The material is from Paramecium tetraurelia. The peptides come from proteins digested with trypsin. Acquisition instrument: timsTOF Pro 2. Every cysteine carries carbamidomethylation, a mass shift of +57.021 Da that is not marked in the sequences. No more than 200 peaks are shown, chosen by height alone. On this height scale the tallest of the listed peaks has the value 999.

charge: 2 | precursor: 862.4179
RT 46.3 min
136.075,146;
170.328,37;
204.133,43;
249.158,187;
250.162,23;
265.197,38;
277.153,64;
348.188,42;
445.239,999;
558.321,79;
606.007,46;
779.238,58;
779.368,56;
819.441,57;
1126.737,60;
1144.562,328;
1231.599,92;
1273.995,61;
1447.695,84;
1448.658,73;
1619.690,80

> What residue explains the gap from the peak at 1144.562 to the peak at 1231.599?
The match is serine (S): gap 87.037, residue mass 87.032.

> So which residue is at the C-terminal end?
The residue is lysine (K).

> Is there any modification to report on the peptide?
Negative.

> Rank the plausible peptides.
IYSESPNNNFLPGSGK
Confidence in the match: 99%

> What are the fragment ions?
136.075 imm Y, 204.133 y2, 249.158 a2, 250.162 a2 isotope, 277.153 b2, 348.188 y4, 445.239 y5, 558.321 y6, 819.441 y8, 1144.562 y11, 1231.599 y12

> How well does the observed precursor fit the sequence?
Error in ppm: 0.0 (calculated m/z 862.4179).

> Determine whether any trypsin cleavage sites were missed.
No missed sites.

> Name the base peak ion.
The ion y5 gives the peak at m/z 445.239; it corresponds to the last 5 residues (PGSGK), charge 1+.